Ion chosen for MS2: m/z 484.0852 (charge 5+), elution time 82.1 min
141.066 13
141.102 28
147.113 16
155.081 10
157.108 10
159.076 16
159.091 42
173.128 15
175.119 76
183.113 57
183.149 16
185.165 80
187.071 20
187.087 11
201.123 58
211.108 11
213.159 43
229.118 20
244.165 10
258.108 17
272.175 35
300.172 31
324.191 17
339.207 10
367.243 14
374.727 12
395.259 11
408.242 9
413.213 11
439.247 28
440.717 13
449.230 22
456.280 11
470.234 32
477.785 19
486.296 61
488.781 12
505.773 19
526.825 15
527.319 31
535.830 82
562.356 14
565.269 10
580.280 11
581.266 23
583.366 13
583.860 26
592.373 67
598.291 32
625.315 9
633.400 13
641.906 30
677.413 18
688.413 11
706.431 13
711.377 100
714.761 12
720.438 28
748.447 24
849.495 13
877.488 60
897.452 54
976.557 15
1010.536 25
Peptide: AGEPLRPGVGAEVLVSVGQRLRR, 90%
Explained intensity: 36%; Bonds covered: 8 of 22; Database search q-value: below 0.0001; Source protein: Thymidine phosphorylase (TYMP, A0A9L0T2D6); Observed mass: 2415.390 Da; Order not fixed by the main ion series: A1-E3, P4-V9, G10-A11, S16-R22
Fragment matches: 157.108 y1-H2O, 175.119 y1, 258.108 b3, 367.243 internal PLR, 439.247 b9²⁺, 477.785 y8-NH3²⁺, 486.296 y8²⁺, 526.825 y9-H2O²⁺, 527.319 y9-NH3²⁺, 535.830 y9²⁺, 583.366 y10-H2O²⁺, 583.860 y10-NH3²⁺, 592.373 y10²⁺, 641.906 y11²⁺, 706.431 y12²⁺, 720.438 y20³⁺, 849.495 a9, 877.488 b9

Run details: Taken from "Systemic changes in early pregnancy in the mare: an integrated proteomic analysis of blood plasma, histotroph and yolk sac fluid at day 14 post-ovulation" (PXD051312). The sample derives from Equus caballus. The digestion used trypsin. Fragmentation technique: HCD.